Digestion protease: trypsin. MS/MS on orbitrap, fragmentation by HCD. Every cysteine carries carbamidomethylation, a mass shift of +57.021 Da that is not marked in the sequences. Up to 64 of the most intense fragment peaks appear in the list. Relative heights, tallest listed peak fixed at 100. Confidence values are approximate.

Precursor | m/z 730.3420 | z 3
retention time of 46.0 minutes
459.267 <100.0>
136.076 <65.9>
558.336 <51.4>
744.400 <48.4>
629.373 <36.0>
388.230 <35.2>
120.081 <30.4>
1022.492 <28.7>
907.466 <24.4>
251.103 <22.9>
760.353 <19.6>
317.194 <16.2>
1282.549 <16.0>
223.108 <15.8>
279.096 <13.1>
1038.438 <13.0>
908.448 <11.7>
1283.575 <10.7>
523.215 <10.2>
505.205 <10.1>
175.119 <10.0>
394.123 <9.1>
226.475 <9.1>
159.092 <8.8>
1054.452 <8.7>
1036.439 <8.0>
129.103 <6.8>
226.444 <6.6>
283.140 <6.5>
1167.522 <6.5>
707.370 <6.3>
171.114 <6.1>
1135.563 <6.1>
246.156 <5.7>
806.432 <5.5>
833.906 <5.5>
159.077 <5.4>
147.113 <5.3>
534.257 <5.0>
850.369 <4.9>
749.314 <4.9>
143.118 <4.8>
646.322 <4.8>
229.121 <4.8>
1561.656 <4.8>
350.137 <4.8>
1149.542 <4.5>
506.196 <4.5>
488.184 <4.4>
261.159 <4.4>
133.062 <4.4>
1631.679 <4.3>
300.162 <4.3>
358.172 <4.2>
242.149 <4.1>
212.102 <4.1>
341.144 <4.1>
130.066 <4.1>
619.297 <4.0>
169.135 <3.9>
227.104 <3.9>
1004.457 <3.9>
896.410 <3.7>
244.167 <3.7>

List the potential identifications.
SYGTNPETGFLDYDAVAAAAR
Probability correct: 99%
Other candidates: none in contention

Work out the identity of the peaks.
175.119 is y1 | 246.156 is y2 | 317.194 is y3 | 388.230 is y4 | 459.267 is y5 | 558.336 is y6 | 629.373 is y7 | 744.400 is y8 | 907.466 is y9 | 1022.492 is y10 | 1135.563 is y11 | 833.906 is y16^2 | 251.103 is b2 | 523.215 is b5 | 749.314 is b7 | 850.369 is b8 | 1054.452 is b10 | 1167.522 is b11 | 1282.549 is b12 | 1631.679 is b15 | 300.162 is y3-NH3 | 505.205 is b5-H2O | 506.196 is b5-NH3 | 1036.439 is b10-H2O | 223.108 is a2 | 143.118 is int(AV-CO) | 159.077 is int(GT) | 171.114 is int(AV) | 212.102 is int(NP) | 227.104 is int(PE) | 242.149 is int(AVA) | 261.159 is int(FL) | 279.096 is int(DY) | 341.144 is int(NPE) | 350.137 is int(YDA) | 394.123 is int(DYD) | 120.081 is immonium F | 136.076 is immonium Y

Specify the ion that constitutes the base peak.
The peak at m/z 459.267 belongs to y5, i.e. the last 5 residues (AAAAR), charge 1+.

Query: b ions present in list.
b2, b5, b7, b8, b10, b11, b12 and b15.

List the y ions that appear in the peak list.
y1, y2, y3, y4, y5, y6, y7, y8, y9, y10, y11 and y16.